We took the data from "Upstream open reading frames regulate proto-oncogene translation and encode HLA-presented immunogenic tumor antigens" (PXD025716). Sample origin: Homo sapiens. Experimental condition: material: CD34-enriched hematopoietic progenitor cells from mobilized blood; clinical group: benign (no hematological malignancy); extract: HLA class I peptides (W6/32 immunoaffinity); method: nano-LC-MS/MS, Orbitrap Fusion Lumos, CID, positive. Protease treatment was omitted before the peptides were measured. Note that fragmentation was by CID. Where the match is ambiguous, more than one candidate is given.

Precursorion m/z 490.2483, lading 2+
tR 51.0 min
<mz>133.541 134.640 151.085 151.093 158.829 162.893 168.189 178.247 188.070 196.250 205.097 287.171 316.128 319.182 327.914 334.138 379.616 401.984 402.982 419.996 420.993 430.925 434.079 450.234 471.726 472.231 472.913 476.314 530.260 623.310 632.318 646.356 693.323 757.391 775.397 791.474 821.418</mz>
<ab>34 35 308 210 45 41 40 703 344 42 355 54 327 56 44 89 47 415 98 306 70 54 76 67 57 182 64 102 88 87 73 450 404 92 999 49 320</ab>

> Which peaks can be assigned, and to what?
y1 +W 205.097 | y2 +E 334.138 | y4 +PV 530.260 | y5 +Y 693.323 | y6 +K 821.418 | b3 +GTK 287.171 | b4 +Y 450.234 | b6 +PV 646.356 | b7 +E 775.397 | y2-H2O 316.128 | b7-H2O 757.391

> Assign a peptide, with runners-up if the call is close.
GTKYPVEW, 0.99

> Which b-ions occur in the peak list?
b3, b4, b6 and b7.

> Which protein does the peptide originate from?
Zinc finger C2HC domain-containing protein 1A (ZC2HC1A, Q96GY0), residues 304 to 311.

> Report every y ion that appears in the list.
y1, y2, y4, y5 and y6.

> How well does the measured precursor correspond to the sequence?
The calculated m/z is 490.2478, so the error is +1.0 ppm.